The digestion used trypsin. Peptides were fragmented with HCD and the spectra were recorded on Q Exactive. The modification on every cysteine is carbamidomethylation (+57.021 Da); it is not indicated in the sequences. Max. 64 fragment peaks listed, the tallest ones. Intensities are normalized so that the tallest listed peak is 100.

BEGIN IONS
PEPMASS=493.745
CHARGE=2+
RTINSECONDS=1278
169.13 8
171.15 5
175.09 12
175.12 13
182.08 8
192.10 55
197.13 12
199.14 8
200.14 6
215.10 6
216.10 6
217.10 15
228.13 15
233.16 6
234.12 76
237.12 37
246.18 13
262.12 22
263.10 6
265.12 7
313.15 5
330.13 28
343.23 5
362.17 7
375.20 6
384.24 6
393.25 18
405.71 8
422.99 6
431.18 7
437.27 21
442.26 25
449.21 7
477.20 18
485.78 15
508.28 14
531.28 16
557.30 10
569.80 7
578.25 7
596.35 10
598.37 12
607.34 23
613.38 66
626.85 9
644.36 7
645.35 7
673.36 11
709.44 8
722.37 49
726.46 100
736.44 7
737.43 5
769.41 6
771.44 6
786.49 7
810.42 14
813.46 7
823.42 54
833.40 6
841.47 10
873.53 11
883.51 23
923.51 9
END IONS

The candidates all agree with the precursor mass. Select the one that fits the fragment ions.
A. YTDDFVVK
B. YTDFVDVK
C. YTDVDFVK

Option C.

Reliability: secure, 99%
Annotation:
a2	237.12
y2	246.18
b2	265.12
int. DVD	330.13
int. VDF	362.17
y3	393.25
int. TDVD	431.18
int. DVDF	477.20
y4	508.28
y5	607.34
y6	722.37
y7	823.42